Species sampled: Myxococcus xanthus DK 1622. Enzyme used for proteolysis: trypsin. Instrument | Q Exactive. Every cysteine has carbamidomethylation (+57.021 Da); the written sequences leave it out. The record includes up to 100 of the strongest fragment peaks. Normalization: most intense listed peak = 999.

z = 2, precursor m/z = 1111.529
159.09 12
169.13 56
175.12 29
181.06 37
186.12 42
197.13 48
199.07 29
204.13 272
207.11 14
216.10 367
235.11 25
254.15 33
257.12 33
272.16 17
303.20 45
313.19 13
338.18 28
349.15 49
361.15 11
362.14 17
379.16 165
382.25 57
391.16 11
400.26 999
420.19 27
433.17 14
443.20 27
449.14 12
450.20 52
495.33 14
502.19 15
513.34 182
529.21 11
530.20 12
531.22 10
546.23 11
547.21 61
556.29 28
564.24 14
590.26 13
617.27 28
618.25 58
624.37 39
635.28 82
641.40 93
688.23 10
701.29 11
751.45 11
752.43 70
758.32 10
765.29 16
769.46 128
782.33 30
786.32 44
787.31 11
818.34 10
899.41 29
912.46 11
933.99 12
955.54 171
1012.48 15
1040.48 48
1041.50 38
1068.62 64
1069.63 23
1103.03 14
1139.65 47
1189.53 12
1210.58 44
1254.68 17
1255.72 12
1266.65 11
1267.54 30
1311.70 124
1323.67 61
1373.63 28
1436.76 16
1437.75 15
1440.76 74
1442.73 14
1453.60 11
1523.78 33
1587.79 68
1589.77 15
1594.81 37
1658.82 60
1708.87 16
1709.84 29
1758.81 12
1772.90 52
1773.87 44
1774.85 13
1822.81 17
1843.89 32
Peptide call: SQYANAM[+15.9949]EGDALWQQLPVGK
Conf.: almost certain, 99%
Elemental formula: C97H148N26O32S | Backbone bonds with an ion: 17 of 19 | Protein match: Aconitate hydratase (acnA, Q1DCK3) | Protein positions: 625-644 | Species: Myxococcus xanthus
Identified fragments: y4 = 400.26, b2 = 216.10, y2 = 204.13, y5 = 513.34, y8 = 955.54, b3 = 379.16, y7 = 769.46, y12 = 1311.70, y6 = 641.40, b6 = 635.28, y13 = 1440.76, y7-NH3 = 752.43, y14 = 1587.79, y9 = 1068.62, b5-NH3 = 547.21, y15 = 1658.82, b6-NH3 = 618.25, y4-H2O = 382.25, int(PV-CO) = 169.13, b4 = 450.20, int(YAN) = 349.15, int(PV) = 197.13, y10 = 1139.65, y3 = 303.20, y2-H2O = 186.12, y6-NH3 = 624.37, y14-CH4SO = 1523.78, int(PVG) = 254.15, int(QQ) = 257.12, y17 = 1843.89, b12 = 1267.54, b2-NH3 = 199.07, int(LWQQ) = 556.29, b6-H2O = 617.27, int(YANA) = 420.19, int(WQQ) = 443.20, int(YA) = 235.11, y11 = 1254.68, b3-NH3 = 362.14, b16 = 1822.81, b7-NH3 = 765.29, y16-CH4SO = 1708.87, b5 = 564.24, int(YA-CO) = 207.11, b4-NH3 = 433.17, int(M[+15.9949]EGD) = 449.14, W immonium = 159.09, b16-CH4SO = 1758.81, b13 = 1453.60, b5-H2O = 546.23, b3-H2O = 361.15